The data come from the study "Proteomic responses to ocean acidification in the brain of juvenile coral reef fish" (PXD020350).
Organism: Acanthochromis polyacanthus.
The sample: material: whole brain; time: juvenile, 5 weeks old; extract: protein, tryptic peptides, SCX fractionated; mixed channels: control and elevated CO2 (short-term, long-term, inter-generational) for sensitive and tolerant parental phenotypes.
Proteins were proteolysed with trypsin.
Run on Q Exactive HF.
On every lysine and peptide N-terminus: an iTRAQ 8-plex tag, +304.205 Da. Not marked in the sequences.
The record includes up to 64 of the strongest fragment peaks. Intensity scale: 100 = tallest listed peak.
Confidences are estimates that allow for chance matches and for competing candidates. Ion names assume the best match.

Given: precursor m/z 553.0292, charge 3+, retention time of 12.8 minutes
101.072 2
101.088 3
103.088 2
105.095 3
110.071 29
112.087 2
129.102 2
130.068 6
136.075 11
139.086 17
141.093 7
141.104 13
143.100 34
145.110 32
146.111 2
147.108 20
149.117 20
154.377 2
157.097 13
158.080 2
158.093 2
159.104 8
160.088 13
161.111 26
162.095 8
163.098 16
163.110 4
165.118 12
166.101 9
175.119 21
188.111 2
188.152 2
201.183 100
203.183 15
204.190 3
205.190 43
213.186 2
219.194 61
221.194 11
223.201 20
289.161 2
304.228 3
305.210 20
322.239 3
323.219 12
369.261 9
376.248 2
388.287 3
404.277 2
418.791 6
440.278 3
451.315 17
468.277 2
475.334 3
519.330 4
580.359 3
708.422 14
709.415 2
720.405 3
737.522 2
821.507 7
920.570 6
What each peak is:
y1 +K: 451.32
y2 +E: 580.36
y4 +GA: 708.42
y5 +L: 821.51
y6 +V: 920.57
b1 +K: 737.52
b1^2+: 369.26
b2^2+ +V: 418.79
b3^2+ +L: 475.33
cleaved tag: 305.21
Possible peptides:
* KVLGAEK: probable
Molecular formula: C54[13C]21H133N18[15N]3O19
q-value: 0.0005
Protein: H15 domain-containing protein (A0A3Q1EXB5)
Taxon: Acanthochromis polyacanthus
Observed mass: 1656.066 Da
Order not shown by the fragments: G4-A5